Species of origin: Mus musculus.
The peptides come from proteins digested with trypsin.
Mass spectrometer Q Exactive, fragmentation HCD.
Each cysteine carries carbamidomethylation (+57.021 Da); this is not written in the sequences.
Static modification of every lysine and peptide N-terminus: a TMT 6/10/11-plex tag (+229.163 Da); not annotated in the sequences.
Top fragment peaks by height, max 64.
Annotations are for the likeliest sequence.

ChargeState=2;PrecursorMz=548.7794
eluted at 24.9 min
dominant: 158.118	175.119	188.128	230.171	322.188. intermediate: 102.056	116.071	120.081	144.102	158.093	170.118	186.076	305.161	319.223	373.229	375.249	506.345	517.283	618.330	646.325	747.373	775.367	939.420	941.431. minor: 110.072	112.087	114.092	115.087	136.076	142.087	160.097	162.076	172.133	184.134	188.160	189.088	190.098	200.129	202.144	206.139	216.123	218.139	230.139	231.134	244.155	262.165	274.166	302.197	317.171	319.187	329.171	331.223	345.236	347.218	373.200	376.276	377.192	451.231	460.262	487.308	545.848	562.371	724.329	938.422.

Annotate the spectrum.
175.119 is y1 | 322.188 is y2 | 451.231 is y3 | 724.329 is y6 | 373.229 is b1 | 460.262 is b2 | 517.283 is b3 | 646.325 is b4 | 775.367 is b5 | 158.093 is y1-17 | 305.161 is y2-17 | 345.236 is a1 | 618.330 is a4 | 747.373 is a5 | 102.056 is E immonium | 112.087 is R-17 immonium | 120.081 is F immonium | 230.171 is intact tag

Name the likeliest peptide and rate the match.
E[Methyl]SGEEFR [high]

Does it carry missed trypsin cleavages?
No, none.

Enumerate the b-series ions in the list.
b1, b2, b3, b4 and b5.

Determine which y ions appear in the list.
y1, y2, y3 and y6.